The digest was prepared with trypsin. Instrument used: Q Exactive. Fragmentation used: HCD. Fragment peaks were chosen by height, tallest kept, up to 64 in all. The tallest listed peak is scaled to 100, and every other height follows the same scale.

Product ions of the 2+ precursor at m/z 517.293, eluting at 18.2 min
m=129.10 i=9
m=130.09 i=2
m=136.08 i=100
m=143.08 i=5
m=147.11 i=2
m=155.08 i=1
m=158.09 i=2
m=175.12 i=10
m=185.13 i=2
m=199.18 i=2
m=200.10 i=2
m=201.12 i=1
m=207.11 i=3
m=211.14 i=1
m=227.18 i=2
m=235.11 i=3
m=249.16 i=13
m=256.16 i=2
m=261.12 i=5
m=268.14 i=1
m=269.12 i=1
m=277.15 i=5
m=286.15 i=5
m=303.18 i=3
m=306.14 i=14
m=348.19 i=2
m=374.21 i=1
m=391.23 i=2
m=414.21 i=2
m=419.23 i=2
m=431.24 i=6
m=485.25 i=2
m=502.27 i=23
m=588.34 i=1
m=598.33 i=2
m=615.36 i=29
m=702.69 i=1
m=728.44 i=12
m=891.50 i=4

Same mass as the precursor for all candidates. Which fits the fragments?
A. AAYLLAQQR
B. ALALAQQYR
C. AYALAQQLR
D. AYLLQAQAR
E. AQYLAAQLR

Best fit: A

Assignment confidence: 0.99
Peak assignments: [(175.12, "y1"), (303.18, "y2"), (431.24, "y3"), (502.27, "y4"), (615.36, "y5"), (728.44, "y6"), (891.50, "y7"), (143.08, "b2"), (306.14, "b3"), (419.23, "b4"), (158.09, "y1-NH3"), (286.15, "y2-NH3"), (414.21, "y3-NH3"), (485.25, "y4-NH3"), (598.33, "y5-NH3"), (391.23, "a4"), (185.13, "internal LA"), (199.18, "internal LL-CO"), (200.10, "internal AQ"), (207.11, "internal AY-CO"), (227.18, "internal LL"), (235.11, "internal AY"), (249.16, "internal YL-CO"), (277.15, "internal YL"), (348.19, "internal AYL"), (136.08, "Imm-Y")]